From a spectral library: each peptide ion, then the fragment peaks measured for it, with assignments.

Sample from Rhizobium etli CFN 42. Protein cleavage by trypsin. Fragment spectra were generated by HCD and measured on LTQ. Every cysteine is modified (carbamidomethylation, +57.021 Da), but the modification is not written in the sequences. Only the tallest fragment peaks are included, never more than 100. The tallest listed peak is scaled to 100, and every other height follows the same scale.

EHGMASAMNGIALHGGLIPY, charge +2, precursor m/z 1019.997
110.072 | 18 [imm(H)] / 129.111 | 33 / 136.076 | 9 [imm(Y)] / 175.119 | 12 / 178.257 | 12 /
178.267 | 52 / 221.104 | 14 / 228.135 | 6 [internal GGL] / 239.114 | 5 [a(2)+] / 249.099 | 36 [b(2)-H2O+] /
250.083 | 8 / 252.110 | 6 [internal HGG] / 267.109 | 71 [b(2)+] / 279.135 | 100 [y(2)+] / 306.120 | 21 [b(3)-H2O+] /
324.131 | 32 [b(3)+] / 348.244 | 7 / 361.163 | 7 / 364.130 | 8 / 365.194 | 17 [internal LHGG] /
392.219 | 6 [y(3)+] / 409.167 | 8 / 427.177 | 7 [a(4)+] / 437.161 | 17 [b(4)-H2O+] / 450.284 | 6 /
455.172 | 15 [b(4)+] / 478.278 | 23 / 508.199 | 19 [b(5)-H2O+] / 526.209 | 21 [b(5)+] / 549.315 | 8 /
577.219 | 8 / 591.363 | 7 / 595.229 | 10 [b(6)-H2O+] / 613.243 | 6 [b(6)+] / 648.256 | 9 /
650.259 | 5 / 662.400 | 12 / 666.266 | 11 [b(7)-H2O+] / 684.281 | 10 [b(7)+] / 719.422 | 6 /
723.431 | 7 / 739.337 | 5 [b(15)++] / 750.334 | 10 / 756.410 | 8 [y(7)+] / 758.844 | 24 [b(16)-H2O++] /
760.377 | 5 / 767.848 | 18 [b(16)++] / 792.883 | 8 / 801.389 | 11 / 801.890 | 13 /
806.877 | 10 / 810.395 | 16 / 815.319 | 7 [b(8)+] / 815.393 | 15 [b(17)-H2O++] / 815.886 | 18 [b(17)-NH3++] /
824.393 | 32 [b(17)++] / 832.507 | 7 / 833.467 | 5 / 867.440 | 7 / 871.929 | 6 [b(18)-H2O++] /
880.934 | 13 [b(18)++] / 933.568 | 15 / 946.549 | 6 / 964.504 | 6 / 968.375 | 7 [b(10)-H2O+] /
986.389 | 6 [b(10)+] / 995.498 | 6 / 1009.489 | 8 / 1011.489 | 8 [p-NH3++] / 1035.548 | 7 /
1077.588 | 8 / 1081.461 | 6 [b(11)-H2O+] / 1099.465 | 13 [b(11)+] / 1122.579 | 14 / 1148.630 | 9 /
1152.491 | 7 [b(12)-H2O+] / 1154.539 | 8 / 1165.611 | 5 / 1170.491 | 9 [b(12)+] / 1171.506 | 9 /
1185.057 | 5 / 1193.619 | 11 / 1235.665 | 14 / 1265.590 | 5 [b(13)-H2O+] / 1266.569 | 8 [b(13)-NH3+] /
1268.595 | 8 / 1273.640 | 6 / 1283.587 | 19 [b(13)+] / 1295.099 | 6 / 1306.699 | 11 /
1353.694 | 9 / 1354.678 | 5 / 1381.678 | 17 / 1466.756 | 7 / 1494.759 | 15 /
1513.783 | 6 [y(15)+] / 1647.774 | 7 [b(17)+] / 1743.848 | 7 [b(18)-NH3+] / 1760.868 | 8 [b(18)+] / 1772.890 | 7 [y(18)+]
How sure: very strong

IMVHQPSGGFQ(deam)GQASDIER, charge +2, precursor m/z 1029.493
110.072 | 15 [imm(H)] / 114.496 | 2 / 114.502 | 3 / 114.507 | 1 / 155.093 | 7 /
161.070 | 3 / 161.079 | 1 / 161.182 | 2 / 175.119 | 9 [y(1)+] / 178.261 | 18 /
178.271 | 2 / 209.141 | 3 [internal VH-CO] / 217.137 | 4 [a(2)+] / 237.135 | 6 [internal VH] / 245.133 | 6 [b(2)+] /
248.115 | 2 / 249.099 | 4 / 254.162 | 1 / 266.125 | 22 [internal HQ] / 272.172 | 7 /
294.119 | 1 / 304.162 | 2 [y(2)+] / 337.171 | 2 / 338.182 | 2 / 344.201 | 1 [b(3)+] /
365.194 | 9 [internal VHQ] / 368.176 | 2 [internal MVH] / 385.203 | 2 / 396.171 | 3 / 417.246 | 12 [y(3)+] /
425.251 | 2 / 442.278 | 46 / 453.265 | 10 [a(4)+] / 478.279 | 1 / 481.260 | 18 [b(4)+] /
496.234 | 4 [internal MVHQ] / 498.287 | 17 / 510.251 | 2 / 524.231 | 3 / 532.273 | 2 [y(4)+] /
581.324 | 4 [a(5)+] / 609.319 | 25 [b(5)+] / 619.306 | 2 [y(5)+] / 690.344 | 3 [y(6)+] / 780.359 | 5 [y(15)-H2O++] /
830.404 | 3 / 840.373 | 5 / 857.895 | 6 [y(16)++] / 875.422 | 8 [y(8)+] / 907.435 | 1 /
907.929 | 2 / 1004.466 | 3 [y(9)+] / 1012.489 | 2 / 1020.976 | 5 [p-NH3++] / 1151.535 | 2 [y(10)+] /
1183.544 | 1 / 1208.556 | 3 [y(11)+] / 1265.575 | 5 [y(12)+] / 1275.547 | 2 / 1352.609 | 6 [y(13)+] /
1431.658 | 5 [y(14)-H2O+] / 1432.647 | 6 [y(14)-NH3+] / 1448.677 | 5 / 1449.665 | 100 [y(14)+] / 1559.715 | 3 [y(15)-H2O+] /
1560.698 | 9 [y(15)-NH3+] / 1577.724 | 7 [y(15)+] / 1642.737 | 1 / 1714.783 | 2 [y(16)+]
How sure: very strong